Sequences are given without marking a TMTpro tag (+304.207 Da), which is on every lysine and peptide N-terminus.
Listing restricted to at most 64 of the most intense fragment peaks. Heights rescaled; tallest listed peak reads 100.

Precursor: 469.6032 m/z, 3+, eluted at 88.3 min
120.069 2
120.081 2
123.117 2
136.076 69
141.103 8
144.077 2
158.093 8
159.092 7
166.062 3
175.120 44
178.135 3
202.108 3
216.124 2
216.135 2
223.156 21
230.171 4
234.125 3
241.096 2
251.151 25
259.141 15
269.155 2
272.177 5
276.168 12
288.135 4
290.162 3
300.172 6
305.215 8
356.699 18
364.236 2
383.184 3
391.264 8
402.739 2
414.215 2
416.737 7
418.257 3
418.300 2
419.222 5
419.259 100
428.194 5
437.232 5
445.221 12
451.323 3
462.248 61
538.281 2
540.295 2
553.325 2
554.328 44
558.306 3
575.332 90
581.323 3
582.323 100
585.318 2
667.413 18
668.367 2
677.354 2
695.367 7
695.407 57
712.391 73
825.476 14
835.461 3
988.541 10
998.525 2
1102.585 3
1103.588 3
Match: NYLHLWTR
Confidence: almost certain
Mods: only the fixed ones
Theoretical neutral mass: 1405.7791 Da
Mass error: +6.1 ppm
Cleavages seen: 7 of 7
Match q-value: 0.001
Source protein: Structural maintenance of chromosomes flexible hinge domain-containing protein 1 (Smchd1, Q6P5D8)
Residues: 337-344
Neutral mass: 1405.788 Da
Stretches of unproven order: none
Labelled peaks:
| m/z | ion |
|---|---|
| 136.076 | immonium Y |
| 158.093 | y1-NH3 |
| 159.092 | immonium W |
| 175.120 | y1 |
| 223.156 | int(LH-CO) |
| 251.151 | int(LH) |
| 259.141 | y2-NH3 |
| 272.177 | int(LW-CO) |
| 276.168 | y2 |
| 288.135 | int(WT) |
| 300.172 | int(LW) |
| 305.215 | whole tag |
| 356.699 | y5++ |
| 364.236 | int(LHL) |
| 391.264 | a1 |
| 414.215 | int(YLH) |
| 416.737 | b4++ |
| 419.259 | b1 |
| 437.232 | int(HLW) |
| 445.221 | y3-NH3 |
| 462.248 | y3 |
| 538.281 | int(HLWT) |
| 554.328 | a2 |
| 558.306 | y4-NH3 |
| 575.332 | y4 |
| 582.323 | b2 |
| 667.413 | a3 |
| 695.367 | y5-NH3 |
| 695.407 | b3 |
| 712.391 | y5 |
| 825.476 | y6 |
| 988.541 | y7 |

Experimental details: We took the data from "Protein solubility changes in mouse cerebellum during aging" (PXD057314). The sample was sourced from Mus musculus. Sample details: run type: fraction series; material: cerebellum; fraction: 30. Proteolysis was carried out with trypsin. The instrument was Orbitrap Exploris 480, and the fragmentation method was HCD.